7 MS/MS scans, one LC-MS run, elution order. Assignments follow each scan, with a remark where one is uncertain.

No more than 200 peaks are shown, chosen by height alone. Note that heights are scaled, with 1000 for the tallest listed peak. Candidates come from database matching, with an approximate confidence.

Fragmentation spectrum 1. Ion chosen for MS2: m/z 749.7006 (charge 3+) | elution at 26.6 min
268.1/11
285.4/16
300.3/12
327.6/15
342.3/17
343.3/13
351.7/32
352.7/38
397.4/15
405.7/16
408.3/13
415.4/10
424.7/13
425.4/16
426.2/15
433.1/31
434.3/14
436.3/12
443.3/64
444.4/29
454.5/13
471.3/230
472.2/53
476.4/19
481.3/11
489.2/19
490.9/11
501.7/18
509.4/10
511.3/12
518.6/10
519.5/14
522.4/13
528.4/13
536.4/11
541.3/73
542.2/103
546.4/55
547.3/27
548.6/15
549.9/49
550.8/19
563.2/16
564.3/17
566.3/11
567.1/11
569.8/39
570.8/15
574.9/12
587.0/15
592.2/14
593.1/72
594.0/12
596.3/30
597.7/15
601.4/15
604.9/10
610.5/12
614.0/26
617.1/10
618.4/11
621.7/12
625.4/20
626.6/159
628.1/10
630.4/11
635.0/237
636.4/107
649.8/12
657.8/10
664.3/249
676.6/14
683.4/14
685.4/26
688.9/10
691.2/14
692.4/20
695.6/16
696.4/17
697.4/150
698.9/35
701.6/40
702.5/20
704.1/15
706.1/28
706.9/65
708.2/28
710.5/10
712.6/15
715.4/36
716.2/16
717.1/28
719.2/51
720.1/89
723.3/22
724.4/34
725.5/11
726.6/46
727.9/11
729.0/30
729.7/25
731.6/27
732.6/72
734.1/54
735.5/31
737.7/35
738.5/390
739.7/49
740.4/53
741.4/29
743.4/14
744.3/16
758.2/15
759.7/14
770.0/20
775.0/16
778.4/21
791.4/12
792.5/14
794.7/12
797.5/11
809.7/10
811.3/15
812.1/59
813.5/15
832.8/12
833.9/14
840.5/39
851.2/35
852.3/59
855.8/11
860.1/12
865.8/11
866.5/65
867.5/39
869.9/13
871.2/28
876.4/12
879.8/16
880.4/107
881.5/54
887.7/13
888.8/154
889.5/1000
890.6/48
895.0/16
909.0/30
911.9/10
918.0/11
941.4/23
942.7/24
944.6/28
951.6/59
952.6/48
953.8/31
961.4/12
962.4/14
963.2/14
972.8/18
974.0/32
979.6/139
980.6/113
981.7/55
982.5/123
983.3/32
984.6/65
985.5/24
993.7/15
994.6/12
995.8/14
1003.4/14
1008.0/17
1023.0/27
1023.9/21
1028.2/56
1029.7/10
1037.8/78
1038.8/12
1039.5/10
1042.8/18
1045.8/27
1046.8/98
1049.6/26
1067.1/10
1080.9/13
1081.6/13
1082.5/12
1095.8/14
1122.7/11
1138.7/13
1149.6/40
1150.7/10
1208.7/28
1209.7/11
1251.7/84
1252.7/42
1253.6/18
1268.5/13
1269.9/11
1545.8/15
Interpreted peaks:
* 546.4 = y6
* 635.0 = y13++
* 720.1 = y15++ +GL
* 812.1 = y17++ +PS
* 840.5 = y18++ +G
* 636.4 = y20+++ +EP
* 471.3 = b5
* 625.4 = b7 +PG
* 866.5 = b10 +PSG
* 979.6 = b11 +L
* 1149.6 = b13 +P[Oxidation]G
* 1251.7 = y13-NH3
* 888.8 = y19++ or y9
* 472.2 = b5 isotope
* 547.3 = y6 isotope
* 867.5 = b10 isotope
* 1150.7 = b13 isotope
* 1252.7 = y13-NH3 isotope
Call: GARGEPGPSGLP[Oxidation]GPP[Oxidation]GERGGP[Oxidation]GSR, probability 0.70 or anything else, probability 0.30

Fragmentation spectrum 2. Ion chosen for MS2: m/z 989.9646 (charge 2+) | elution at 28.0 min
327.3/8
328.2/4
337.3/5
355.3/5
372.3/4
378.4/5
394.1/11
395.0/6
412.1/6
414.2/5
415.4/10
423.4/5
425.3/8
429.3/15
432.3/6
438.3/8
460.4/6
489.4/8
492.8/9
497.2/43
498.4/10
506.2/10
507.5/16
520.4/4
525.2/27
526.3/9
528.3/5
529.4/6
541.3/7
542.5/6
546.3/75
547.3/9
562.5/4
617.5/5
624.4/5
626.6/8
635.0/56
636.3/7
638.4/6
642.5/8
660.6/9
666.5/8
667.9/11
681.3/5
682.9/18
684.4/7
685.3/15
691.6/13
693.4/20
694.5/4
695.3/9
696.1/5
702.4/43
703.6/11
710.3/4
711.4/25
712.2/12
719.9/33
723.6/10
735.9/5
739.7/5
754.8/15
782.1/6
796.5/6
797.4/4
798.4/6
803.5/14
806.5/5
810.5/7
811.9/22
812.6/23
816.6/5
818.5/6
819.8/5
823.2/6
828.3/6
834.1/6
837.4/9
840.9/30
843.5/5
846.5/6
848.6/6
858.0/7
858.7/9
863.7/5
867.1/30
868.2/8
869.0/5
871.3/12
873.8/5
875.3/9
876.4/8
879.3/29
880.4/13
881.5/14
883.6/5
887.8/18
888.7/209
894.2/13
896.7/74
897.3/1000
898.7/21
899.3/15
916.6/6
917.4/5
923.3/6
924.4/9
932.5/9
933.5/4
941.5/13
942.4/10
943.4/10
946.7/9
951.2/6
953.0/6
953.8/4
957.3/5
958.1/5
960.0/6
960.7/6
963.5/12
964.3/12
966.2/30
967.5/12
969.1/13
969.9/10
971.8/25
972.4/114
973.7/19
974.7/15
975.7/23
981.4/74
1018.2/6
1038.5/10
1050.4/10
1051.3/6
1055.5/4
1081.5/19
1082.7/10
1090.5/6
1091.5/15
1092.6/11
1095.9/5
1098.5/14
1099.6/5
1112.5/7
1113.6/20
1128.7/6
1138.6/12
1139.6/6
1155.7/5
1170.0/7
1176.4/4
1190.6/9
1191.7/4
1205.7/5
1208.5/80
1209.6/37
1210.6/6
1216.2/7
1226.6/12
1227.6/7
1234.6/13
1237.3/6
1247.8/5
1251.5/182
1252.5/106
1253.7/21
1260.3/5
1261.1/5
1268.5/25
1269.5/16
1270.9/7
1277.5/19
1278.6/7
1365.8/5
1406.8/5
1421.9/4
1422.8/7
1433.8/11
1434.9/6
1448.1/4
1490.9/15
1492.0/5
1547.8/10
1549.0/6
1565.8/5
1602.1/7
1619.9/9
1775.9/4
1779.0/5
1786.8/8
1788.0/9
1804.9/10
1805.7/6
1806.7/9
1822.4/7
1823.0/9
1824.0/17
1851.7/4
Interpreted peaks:
* 546.3 = y6
* 702.4 = y7 +R
* 1268.5 = y13
* 635.0 = y13++
* 719.9 = y15++ +GL
* 811.9 = y17++ +PS
* 840.9 = y18++ +G
* 897.3 = y19++ +P[Oxidation]
* 711.4 = b8
* 1251.5 = y13-NH3
* 547.3 = y6 isotope
* 712.2 = b8 isotope
* 1252.5 = y13-NH3 isotope
* 1269.5 = y13 isotope
Call: GEP[Oxidation]GPSGLP[Oxidation]GPP[Oxidation]GERGGP[Oxidation]GSR, probability 0.65 or GEP[Oxidation]GPSGLP[Oxidation]GP[Oxidation]PGERGGP[Oxidation]GSR, probability 0.05 or anything else, probability 0.30
The fragments leave the site open.

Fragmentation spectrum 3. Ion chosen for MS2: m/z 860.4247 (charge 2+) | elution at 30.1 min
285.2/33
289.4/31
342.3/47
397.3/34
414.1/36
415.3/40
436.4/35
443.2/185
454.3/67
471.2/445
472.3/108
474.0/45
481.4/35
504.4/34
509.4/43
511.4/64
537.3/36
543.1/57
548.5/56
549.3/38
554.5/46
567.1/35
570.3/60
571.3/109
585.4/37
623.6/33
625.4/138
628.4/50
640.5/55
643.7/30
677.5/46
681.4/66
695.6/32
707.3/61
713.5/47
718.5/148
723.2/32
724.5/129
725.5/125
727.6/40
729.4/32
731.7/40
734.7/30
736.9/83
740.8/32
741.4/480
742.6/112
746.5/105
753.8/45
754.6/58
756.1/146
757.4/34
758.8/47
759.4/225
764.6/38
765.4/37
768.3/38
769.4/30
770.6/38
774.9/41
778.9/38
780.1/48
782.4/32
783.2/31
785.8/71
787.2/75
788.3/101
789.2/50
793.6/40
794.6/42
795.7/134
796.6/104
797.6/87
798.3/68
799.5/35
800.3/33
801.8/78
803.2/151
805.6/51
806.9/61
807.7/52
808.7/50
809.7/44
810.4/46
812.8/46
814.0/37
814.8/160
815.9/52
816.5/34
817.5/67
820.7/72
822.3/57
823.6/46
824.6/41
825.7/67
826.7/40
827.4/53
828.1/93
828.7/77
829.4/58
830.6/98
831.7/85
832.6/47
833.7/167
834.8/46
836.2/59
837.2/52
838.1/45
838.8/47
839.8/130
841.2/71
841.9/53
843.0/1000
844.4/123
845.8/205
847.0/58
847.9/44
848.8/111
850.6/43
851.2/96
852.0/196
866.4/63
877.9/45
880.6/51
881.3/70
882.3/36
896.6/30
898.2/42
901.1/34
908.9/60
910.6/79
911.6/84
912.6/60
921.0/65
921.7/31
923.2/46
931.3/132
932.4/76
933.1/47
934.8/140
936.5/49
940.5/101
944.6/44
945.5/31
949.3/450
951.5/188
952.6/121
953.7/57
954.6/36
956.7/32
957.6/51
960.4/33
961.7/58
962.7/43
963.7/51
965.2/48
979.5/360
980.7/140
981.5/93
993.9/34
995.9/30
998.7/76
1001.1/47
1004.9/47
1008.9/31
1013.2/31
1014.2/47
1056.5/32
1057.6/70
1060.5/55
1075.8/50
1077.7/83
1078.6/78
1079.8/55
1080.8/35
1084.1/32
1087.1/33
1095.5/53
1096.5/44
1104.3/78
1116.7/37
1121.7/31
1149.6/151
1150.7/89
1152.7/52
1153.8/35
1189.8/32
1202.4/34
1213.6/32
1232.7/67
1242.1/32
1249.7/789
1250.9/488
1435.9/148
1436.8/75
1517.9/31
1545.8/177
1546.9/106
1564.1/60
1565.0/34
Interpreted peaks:
* 571.3 = y5
* 628.4 = y6 +G
* 741.4 = y7 +P[Oxidation]
* 911.6 = y9 +GL
* 1152.7 = y12 +GPS
* 1249.7 = y13 +P
* 718.5 = y15++ +GE
* 285.2 = b3 +GAR
* 342.3 = b4 +G
* 471.2 = b5 +E
* 625.4 = b7 +PG
* 866.4 = b10 +PSG
* 979.5 = b11 +L
* 1149.6 = b13 +P[Oxidation]G
* 1545.8 = b17
* 724.5 = y7-NH3
* 454.3 = b5-NH3
* 443.2 = a5
* 951.5 = a11
* 472.3 = b5 isotope
* 742.6 = y7 isotope
* 912.6 = y9 isotope
* 980.7 = b11 isotope
* 1150.7 = b13 isotope
* 1153.8 = y12 isotope
* 1250.9 = y13 isotope
* 1546.9 = b17 isotope
Call: GARGEPGPSGLP[Oxidation]GPP[Oxidation]GER, probability 0.70 or anything else, probability 0.30

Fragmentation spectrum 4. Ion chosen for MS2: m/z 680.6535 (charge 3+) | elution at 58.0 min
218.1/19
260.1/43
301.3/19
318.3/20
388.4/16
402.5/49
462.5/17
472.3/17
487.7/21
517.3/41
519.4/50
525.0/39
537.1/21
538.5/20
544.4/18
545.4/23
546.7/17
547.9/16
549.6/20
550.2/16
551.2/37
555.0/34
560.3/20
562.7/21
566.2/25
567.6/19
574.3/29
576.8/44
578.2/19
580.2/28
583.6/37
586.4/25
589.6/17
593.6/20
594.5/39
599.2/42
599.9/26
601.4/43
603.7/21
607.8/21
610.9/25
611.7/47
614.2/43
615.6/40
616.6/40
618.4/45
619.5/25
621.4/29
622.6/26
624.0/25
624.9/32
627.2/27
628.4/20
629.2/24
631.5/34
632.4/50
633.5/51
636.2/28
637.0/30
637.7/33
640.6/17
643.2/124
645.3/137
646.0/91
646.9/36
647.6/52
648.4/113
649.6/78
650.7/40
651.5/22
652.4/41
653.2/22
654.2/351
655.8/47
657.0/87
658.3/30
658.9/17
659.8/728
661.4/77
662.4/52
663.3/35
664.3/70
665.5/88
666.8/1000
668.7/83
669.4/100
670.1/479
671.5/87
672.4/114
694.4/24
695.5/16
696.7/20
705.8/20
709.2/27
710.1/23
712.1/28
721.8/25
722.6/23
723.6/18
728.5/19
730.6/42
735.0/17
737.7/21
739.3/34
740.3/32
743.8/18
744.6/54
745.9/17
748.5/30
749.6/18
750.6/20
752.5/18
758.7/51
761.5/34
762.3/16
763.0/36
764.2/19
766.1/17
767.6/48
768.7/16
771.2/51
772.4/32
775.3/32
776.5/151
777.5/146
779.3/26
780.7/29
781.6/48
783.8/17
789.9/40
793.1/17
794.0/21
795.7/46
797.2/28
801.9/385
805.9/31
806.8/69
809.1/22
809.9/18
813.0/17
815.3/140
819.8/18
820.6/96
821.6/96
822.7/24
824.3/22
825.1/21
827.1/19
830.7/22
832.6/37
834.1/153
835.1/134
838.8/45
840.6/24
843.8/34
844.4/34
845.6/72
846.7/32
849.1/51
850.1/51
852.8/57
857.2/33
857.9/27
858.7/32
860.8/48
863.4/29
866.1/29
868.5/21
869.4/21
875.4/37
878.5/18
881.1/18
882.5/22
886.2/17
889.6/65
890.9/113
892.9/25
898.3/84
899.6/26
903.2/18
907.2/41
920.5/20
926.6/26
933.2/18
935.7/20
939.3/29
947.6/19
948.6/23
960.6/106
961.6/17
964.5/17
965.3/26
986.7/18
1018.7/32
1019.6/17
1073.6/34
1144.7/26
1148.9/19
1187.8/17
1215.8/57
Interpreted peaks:
* 519.4 = y4
* 648.4 = y5 +E
* 834.1 = y13++
* 898.3 = y14++ +K
* 875.4 = b7
* 890.9 = b14++
* 776.5 = y6 or y12++
Call: [Carbamyl]-AMKDEEKM[Oxidation]ELQEMQLK, probability 0.35 or anything else, probability 0.65

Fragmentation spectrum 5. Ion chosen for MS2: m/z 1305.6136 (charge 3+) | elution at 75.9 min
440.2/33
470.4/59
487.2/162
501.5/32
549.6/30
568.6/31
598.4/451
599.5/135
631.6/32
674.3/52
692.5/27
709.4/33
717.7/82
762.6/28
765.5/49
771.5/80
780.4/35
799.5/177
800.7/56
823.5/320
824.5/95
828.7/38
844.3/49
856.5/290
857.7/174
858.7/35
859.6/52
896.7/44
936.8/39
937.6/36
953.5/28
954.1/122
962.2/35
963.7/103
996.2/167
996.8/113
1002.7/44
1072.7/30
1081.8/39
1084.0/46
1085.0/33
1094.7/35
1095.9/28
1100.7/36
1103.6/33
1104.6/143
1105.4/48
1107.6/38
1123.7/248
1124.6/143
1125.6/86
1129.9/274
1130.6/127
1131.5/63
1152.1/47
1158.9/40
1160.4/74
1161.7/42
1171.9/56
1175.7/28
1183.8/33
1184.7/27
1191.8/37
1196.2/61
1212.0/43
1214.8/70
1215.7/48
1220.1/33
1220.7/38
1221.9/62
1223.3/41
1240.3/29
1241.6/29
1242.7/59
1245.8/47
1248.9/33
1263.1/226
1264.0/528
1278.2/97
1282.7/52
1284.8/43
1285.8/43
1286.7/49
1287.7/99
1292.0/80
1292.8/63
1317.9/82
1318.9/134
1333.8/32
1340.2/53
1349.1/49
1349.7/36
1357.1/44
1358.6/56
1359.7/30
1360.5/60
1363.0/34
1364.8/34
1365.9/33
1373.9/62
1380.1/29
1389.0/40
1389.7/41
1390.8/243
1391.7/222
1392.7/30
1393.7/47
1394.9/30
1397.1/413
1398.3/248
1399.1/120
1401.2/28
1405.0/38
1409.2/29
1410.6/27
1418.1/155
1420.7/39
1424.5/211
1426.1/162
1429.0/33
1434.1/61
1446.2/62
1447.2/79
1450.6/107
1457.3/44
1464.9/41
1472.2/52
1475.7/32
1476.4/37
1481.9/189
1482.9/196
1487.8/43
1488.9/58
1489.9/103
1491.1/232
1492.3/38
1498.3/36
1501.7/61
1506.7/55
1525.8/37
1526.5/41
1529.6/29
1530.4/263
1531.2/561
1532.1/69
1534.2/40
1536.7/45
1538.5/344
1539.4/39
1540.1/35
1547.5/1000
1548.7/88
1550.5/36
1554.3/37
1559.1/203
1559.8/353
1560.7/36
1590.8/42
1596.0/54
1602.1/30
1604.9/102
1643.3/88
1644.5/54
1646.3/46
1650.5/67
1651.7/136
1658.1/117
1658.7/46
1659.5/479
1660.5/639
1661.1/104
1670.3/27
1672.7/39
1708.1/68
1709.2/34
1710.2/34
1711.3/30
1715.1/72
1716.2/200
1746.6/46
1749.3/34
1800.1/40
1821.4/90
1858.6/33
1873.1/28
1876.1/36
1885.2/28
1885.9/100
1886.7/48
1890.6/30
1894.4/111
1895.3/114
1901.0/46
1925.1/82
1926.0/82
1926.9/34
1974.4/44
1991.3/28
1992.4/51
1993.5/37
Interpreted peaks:
* 501.5 = y4
* 598.4 = y5 +P
* 823.5 = y7 +PQ
* 1317.9 = y11
* 996.2 = y18++
* 1129.9 = y21++ +PP[Oxidation]G
* 1263.1 = y24++ +PP[Oxidation]G
* 1397.1 = y27++ +P[Oxidation]PG
* 1530.4 = y30++ +PP[Oxidation]G
* 1559.1 = y31++ +G
* 487.2 = b5
* 799.5 = b9
* 856.5 = b10 +G
* 1123.7 = b13 +PP[Oxidation]G
* 1333.8 = b15 +P[Oxidation]P
* 1390.8 = b16 +G
* 1487.8 = b17 +P
* 1658.1 = b19 +P[Oxidation]G
* 1925.1 = b22 +PP[Oxidation]G
* 1659.5 = b35++
* 954.1 = b22-H2O++
* 599.5 = y5 isotope
* 800.7 = b9 isotope
* 824.5 = y7 isotope
* 1124.6 = b13 isotope
* 1391.7 = b16 isotope
* 1926.0 = b22 isotope
Call: GRTGDSGPAGPP[Oxidation]GP[Oxidation]PGPP[Oxidation]GPP[Oxidation]GPPSGGYDFSFLPQPPQEK, probability 0.25 or GRTGDSGPAGPP[Oxidation]GPP[Oxidation]GPP[Oxidation]GP[Oxidation]PGPPSGGYDFSFLPQPPQEK, probability 0.10 or anything else, probability 0.65
The fragments leave the site open.

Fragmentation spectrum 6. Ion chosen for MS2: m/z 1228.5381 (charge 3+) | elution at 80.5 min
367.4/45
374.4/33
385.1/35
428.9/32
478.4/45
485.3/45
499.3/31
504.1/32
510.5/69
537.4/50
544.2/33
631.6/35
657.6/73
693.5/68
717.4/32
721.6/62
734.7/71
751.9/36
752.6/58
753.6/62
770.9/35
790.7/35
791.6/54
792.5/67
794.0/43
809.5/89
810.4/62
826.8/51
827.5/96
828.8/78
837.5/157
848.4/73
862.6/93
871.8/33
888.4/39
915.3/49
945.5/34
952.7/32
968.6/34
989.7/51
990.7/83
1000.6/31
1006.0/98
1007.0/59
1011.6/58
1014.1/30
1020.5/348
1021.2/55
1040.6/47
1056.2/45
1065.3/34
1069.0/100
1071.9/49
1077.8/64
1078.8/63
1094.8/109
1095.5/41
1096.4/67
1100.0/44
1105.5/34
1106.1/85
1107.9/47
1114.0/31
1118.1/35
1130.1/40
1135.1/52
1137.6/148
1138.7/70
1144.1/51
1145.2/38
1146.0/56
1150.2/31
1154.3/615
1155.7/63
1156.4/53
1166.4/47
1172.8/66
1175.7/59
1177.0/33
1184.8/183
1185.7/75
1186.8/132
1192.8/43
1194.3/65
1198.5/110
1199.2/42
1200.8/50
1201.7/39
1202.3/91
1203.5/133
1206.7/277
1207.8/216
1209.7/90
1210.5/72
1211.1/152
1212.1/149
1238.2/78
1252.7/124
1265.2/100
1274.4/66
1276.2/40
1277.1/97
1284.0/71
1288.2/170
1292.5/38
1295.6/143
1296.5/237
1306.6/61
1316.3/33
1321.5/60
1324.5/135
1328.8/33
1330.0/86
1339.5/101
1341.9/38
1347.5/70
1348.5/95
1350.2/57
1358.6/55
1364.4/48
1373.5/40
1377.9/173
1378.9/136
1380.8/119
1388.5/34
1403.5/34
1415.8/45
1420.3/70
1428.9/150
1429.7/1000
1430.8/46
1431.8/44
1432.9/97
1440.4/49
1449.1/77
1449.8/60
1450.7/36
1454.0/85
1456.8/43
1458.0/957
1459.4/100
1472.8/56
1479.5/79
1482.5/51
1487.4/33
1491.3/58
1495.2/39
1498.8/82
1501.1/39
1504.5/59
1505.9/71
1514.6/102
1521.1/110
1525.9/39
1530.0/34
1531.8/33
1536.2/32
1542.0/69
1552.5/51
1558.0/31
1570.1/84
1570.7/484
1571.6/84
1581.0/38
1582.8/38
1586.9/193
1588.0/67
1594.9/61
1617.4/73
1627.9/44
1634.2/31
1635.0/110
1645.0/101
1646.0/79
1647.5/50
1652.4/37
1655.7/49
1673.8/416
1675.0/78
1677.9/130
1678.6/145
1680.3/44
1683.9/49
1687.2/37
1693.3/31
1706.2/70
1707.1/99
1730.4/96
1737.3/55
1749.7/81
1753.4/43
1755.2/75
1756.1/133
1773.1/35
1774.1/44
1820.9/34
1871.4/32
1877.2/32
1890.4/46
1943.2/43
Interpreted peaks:
* 485.3 = y3 +FYR
* 657.6 = y5 +GD
* 990.7 = y8 +GFE
* 1137.6 = y9 +F
* 1252.7 = y10 +D
* 1415.8 = y11 +Y
* 1472.8 = y12 +G
* 1586.9 = y14 +GG
* 1673.8 = y15 +S
* 837.5 = y15++
* 1020.5 = y19++
* 1154.3 = y22++ +PP[Oxidation]G
* 1295.6 = y25++ +P[Oxidation]P[Oxidation]G
* 1324.5 = y26++ +G
* 1380.8 = y27++ +P[Oxidation]
* 1458.0 = y29++ +GP
* 1677.9 = y34++
* 827.5 = b10
* 1094.8 = b13 +PP[Oxidation]G
* 1377.9 = b16 +P[Oxidation]P[Oxidation]G
* 1645.0 = b19 +PP[Oxidation]G
* 1006.0 = b23++
* 1514.6 = b33++
* 809.5 = b10-H2O
* 862.6 = b20-H2O++
* 1265.2 = b29-H2O++
* 1138.7 = y9 isotope
* 1378.9 = b16 isotope
* 1646.0 = b19 isotope
* 1675.0 = y15 isotope
Call: GSQGSQGPAGPP[Oxidation]GP[Oxidation]P[Oxidation]GPP[Oxidation]GPP[Oxidation]GVSGGGYDFGFEGDFYR, probability 0.55 or anything else, probability 0.45

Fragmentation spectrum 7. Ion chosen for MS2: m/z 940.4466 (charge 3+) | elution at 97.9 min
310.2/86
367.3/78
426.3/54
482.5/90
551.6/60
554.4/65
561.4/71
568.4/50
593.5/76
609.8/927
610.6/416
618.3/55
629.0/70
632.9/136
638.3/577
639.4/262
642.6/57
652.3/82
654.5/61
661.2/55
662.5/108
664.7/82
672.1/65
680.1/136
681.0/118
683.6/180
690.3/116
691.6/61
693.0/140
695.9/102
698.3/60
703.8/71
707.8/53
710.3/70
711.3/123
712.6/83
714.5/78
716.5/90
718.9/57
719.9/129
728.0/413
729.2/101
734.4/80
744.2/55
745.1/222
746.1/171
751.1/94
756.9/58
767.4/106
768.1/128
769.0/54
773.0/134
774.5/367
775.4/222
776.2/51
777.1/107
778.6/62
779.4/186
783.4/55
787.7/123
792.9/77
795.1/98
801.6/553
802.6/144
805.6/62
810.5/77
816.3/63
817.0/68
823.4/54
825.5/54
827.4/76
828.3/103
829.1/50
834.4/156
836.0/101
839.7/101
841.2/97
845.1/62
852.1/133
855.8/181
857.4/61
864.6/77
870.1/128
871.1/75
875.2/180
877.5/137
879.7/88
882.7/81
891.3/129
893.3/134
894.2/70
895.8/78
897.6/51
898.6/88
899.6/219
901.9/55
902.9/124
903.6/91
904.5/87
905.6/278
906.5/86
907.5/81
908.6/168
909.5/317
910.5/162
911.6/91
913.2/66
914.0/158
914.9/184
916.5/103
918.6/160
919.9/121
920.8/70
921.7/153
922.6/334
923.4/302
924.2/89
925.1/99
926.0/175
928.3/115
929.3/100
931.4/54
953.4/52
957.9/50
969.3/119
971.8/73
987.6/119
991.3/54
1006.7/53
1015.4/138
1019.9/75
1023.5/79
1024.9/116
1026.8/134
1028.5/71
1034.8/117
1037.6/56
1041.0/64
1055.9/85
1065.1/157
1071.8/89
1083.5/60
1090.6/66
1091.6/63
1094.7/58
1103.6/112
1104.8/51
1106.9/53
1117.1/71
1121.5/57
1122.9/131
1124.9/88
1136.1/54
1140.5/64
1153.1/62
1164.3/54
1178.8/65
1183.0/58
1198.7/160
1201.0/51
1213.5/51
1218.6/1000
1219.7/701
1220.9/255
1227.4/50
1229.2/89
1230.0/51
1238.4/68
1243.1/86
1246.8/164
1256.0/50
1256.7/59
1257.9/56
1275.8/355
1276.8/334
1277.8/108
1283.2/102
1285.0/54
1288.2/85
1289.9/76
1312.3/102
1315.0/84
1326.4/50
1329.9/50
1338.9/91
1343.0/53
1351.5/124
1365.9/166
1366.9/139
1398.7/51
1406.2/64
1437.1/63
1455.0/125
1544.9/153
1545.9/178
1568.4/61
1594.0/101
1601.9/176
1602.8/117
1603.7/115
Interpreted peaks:
* 310.2 = y2 +YK
* 652.3 = y5 +NLD
* 810.5 = y7 +TG
* 909.5 = y8 +V
* 1121.5 = y10 +PD
* 1218.6 = y11 +P
* 609.8 = y11++
* 683.6 = y12++ +F
* 1071.8 = y19++
* 1136.1 = y20++ +E
* 728.0 = b12++
* 801.6 = b13++ +F
* 898.6 = b15++ +PP
* 1055.9 = b18++ +DVT
* 910.5 = y8 isotope
* 1219.7 = y11 isotope
Call: [Carbamidomethyl]-FSKEEIDQMFAAFPPDVTGNLDYK, probability 0.10 or FSKEE[Carbamidomethyl]IDQMFAAFPPDVTGNLDYK, probability 0.05 or FSKE[Carbamidomethyl]EIDQMFAAFPPDVTGNLDYK, probability 0.05 or FSK[Carbamidomethyl]EEIDQMFAAFPPDVTGNLDYK, probability 0.05 or anything else, probability 0.75
The fragments leave the site open.

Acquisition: The sample was obtained from Mus musculus. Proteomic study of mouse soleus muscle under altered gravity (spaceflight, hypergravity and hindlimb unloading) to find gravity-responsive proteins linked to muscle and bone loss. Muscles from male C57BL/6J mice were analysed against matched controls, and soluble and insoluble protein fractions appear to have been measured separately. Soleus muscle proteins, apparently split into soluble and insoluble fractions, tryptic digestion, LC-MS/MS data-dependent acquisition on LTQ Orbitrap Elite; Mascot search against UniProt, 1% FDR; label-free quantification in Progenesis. Sample conditions: strain: C57BL/6J; material: soleus muscle; treatment: hypergravity. The proteins underwent trypsin digestion. Spectra from LTQ Orbitrap Elite. Low-resolution MS/MS; allow 0.5 m/z on fragment masses.